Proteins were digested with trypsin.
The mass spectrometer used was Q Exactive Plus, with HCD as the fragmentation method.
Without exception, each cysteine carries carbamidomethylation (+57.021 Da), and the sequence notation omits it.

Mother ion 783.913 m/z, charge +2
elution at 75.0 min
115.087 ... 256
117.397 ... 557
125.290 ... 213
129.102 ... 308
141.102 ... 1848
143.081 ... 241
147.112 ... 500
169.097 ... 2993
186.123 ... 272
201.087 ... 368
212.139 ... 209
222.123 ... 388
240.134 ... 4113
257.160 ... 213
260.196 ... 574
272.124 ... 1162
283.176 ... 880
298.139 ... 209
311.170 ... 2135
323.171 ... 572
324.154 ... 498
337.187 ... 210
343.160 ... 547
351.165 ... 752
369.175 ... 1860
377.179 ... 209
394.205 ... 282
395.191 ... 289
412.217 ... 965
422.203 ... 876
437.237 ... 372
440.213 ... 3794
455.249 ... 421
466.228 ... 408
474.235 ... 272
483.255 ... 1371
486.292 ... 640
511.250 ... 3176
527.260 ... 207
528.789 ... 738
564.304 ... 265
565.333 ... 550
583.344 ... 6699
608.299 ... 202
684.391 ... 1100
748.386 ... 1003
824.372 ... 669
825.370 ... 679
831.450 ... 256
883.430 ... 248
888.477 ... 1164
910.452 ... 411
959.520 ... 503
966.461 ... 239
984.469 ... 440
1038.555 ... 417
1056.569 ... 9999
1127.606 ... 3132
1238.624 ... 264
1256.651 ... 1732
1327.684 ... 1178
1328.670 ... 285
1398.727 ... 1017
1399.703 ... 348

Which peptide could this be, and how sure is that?
- APAAEAPAGFTPPELK	99%

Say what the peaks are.
y1 at 147.112 | y2 at 260.196 | y4 at 486.292 | y5 at 583.344 | y6 at 684.391 | y8 at 888.477 | y9 at 959.520 | y10 at 1056.569 | y10²⁺ at 528.789 | y11 at 1127.606 | y11²⁺ at 564.304 | y12 at 1256.651 | y13 at 1327.684 | y14 at 1398.727 | y15²⁺ at 748.386 | b2 at 169.097 | b3 at 240.134 | b4 at 311.170 | b5 at 440.213 | b6 at 511.250 | b7 at 608.299 | b10 at 883.430 | b11 at 984.469 | y1-H2O at 129.102 | y5-H2O at 565.333 | y10-H2O at 1038.555 | b3-H2O at 222.123 | b5-H2O at 422.203 | b11-H2O at 966.461 | a2 at 141.102 | a3 at 212.139 | a4 at 283.176 | a5 at 412.217 | a6 at 483.255 | internal-AA-CO at 115.087 | internal-AA at 143.081 | internal-AE at 201.087 | internal-AAE at 272.124 | internal-EAP at 298.139 | internal-PPE at 324.154 | internal-AAEA at 343.160 | internal-PAAE at 369.175 | internal-AGFT at 377.179 | internal-PPEL at 437.237 | internal-PAGFT at 474.235

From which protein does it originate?
Photosystem I reaction center subunit II, chloroplastic (AXG93_3017s1420, A0A176WIF1), residues 65 to 80 (shared; other genes: 1).